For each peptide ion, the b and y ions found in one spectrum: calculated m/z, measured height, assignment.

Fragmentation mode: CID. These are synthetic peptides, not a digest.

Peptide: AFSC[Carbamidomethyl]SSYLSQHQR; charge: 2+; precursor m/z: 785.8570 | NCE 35
303.178 8 y2
306.145 2 b3
440.236 17 y3
466.175 2 b4
553.208 5 b5
568.295 12 y4
633.288 14 y10(2+)
634.772 3 b11(2+)
640.240 5 b6
655.327 47 y5
676.804 58 y11(2+)
698.801 1 b12(2+)
750.338 20 y12(2+)
768.411 100 y6
803.303 2 b7
916.387 5 b8
931.474 13 y7
1003.419 2 b9
1018.506 17 y8
1105.538 14 y9
1131.478 2 b10
1265.569 3 y10
1268.536 10 b11
1352.601 3 y11
1396.595 6 b12

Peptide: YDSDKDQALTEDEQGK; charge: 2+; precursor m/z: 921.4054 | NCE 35
279.098 3 b2
332.193 7 y3
366.130 2 b3
461.235 19 y4
462.191 5 b8(2+)
481.157 6 b4
559.770 4 y10(2+)
576.262 25 y5
609.251 8 b5
633.778 1 b11(2+)
681.331 28 y12(2+)
691.291 1 b12(2+)
705.305 20 y6
724.278 26 b6
738.844 7 y13(2+)
755.813 2 b13(2+)
782.360 100 y14(2+)
806.353 73 y7
839.874 7 y15(2+)
848.353 3 b15(2+)
852.337 18 b7
990.474 38 y9
1036.458 32 b9
1118.532 27 y10
1137.506 10 b10
1233.559 43 y11
1266.548 13 b11
1361.654 6 y12
1381.575 24 b12
1476.681 2 y13
1510.618 9 b13
1563.713 1 y14
1638.677 8 b14
1695.698 2 b15

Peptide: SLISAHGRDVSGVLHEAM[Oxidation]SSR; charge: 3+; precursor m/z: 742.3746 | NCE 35
417.182 35 y7(2+)
469.246 10 b9(2+)
473.724 10 y8(2+)
496.218 10 y4
518.780 10 b10(2+)
523.258 5 y9(2+)
551.769 10 y10(2+)
562.296 10 b11(2+)
567.255 35 y5
590.807 50 b12(2+)
595.285 10 y11(2+)
609.336 25 b6
640.341 80 b13(2+)
644.819 25 y12(2+)
666.357 15 b7
696.298 100 y6
702.333 15 y13(2+)
765.413 35 b15(2+)
780.383 15 y14(2+)
808.894 15 y15(2+)
822.458 10 b8
829.934 45 b16(2+)
833.357 80 y7
865.453 25 b17(2+)
877.424 35 y16(2+)
912.942 10 y17(2+)
937.485 30 b9
938.970 20 b18(2+)
946.441 30 y8
956.458 25 y18(2+)
982.486 10 b19(2+)
1013.000 20 y19(2+)
1026.002 10 b20(2+)
1036.553 10 b10
1102.531 5 y10
1180.607 5 b12
1189.563 5 y11
1279.675 15 b13
1392.759 25 b14

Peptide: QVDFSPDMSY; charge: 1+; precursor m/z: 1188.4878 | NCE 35
400.154 2 y3
490.230 2 b4
577.262 14 b5
612.233 100 y5
699.265 31 y6
789.341 6 b7
846.334 10 y7
920.382 29 b8
961.361 17 y8
1007.414 42 b9
1060.429 2 y9